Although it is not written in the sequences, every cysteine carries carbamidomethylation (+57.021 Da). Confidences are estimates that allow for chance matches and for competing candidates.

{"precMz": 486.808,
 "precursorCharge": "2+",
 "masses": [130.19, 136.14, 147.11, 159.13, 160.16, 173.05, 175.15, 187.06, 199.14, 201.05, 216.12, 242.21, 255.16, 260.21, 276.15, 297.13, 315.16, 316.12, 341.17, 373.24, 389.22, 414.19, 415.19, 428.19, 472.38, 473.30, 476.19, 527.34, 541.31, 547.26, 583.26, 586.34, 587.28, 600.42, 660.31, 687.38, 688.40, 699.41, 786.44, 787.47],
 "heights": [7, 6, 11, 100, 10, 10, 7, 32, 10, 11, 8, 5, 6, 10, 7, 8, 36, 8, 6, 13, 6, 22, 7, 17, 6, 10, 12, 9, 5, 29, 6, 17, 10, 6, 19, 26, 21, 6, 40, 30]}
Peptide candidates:
1. KLIATGIEK	highly likely, 95%
Formula: C44H81N11O13
Bond coverage: 6 of 8
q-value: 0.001
Taxon: Trichodesmium erythraeum
Precursor neutral mass: 971.601 Da
Marked peaks:
130.19: y1-NH3
147.11: y1
242.21: b2
276.15: y2
389.22: y3
428.19: y4-H2O
527.34: b5
547.26: y5
600.42: y6-H2O

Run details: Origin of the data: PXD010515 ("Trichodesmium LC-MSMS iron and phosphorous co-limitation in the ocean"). Organism: Trichodesmium erythraeum IMS101. The peptides come from proteins digested with trypsin. Instrument used: Orbitrap Fusion. Fragments were measured at unit resolution, so match them within 0.5 m/z.